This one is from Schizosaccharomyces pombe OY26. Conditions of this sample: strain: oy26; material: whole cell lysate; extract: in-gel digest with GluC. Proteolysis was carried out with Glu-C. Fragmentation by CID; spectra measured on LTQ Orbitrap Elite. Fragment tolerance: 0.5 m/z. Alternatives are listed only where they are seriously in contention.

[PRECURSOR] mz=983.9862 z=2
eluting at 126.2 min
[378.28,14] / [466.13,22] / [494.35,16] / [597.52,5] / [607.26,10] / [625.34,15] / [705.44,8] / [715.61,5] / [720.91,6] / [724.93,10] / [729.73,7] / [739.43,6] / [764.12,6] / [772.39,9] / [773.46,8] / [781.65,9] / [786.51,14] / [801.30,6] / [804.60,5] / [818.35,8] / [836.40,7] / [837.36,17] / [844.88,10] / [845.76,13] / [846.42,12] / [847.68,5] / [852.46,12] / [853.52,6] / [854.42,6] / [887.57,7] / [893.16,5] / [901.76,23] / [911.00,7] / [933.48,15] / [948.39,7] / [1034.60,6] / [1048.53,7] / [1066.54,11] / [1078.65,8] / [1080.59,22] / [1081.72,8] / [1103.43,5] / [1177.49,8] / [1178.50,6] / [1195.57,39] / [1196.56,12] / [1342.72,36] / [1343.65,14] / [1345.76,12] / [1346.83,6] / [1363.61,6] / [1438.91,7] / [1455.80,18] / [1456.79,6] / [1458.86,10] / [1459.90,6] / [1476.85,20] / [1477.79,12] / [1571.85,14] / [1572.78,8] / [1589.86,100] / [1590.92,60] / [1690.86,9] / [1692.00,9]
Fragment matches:
- 378.28: y3 +TEE
- 846.42: y7
- 933.48: y8 +S
- 1080.59: y9 +F
- 1195.57: y10 +D
- 1342.72: y11 +F
- 1455.80: y12 +L
- 625.34: b6
- 772.39: b7 +F
- 887.57: b8 +D
- 1034.60: b9 +F
- 1363.61: b12 +SKN
- 1476.85: b13 +L
- 1589.86: b14 +I
- 1690.86: b15 +T
- 494.35: b5-H2O
- 607.26: b6-H2O
- 1103.43: b10-H2O
- 1345.76: b12-H2O
- 1571.85: b14-H2O
- 1081.72: y9 isotope
- 1196.56: y10 isotope
- 1343.65: y11 isotope
- 1346.83: b12-H2O isotope
- 1456.79: y12 isotope
- 1477.79: b13 isotope
- 1590.92: b14 isotope
- 1692.00: b15 isotope
Sequence: EDGPILFDFSKNLITEE [very high, 99%]
Modified residues: none
Molecular formula: C89H135N19O31
Theoretical neutral mass: 1965.9571 Da
Explained intensity: 62%
Cleavages seen: 10 of 16
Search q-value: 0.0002
From protein: Glucose-6-phosphate isomerase (pgi1, P78917)
Organism: Schizosaccharomyces pombe
Precursor neutral mass: 1965.958 Da
Order taken from the database: E1-I5, K11-N12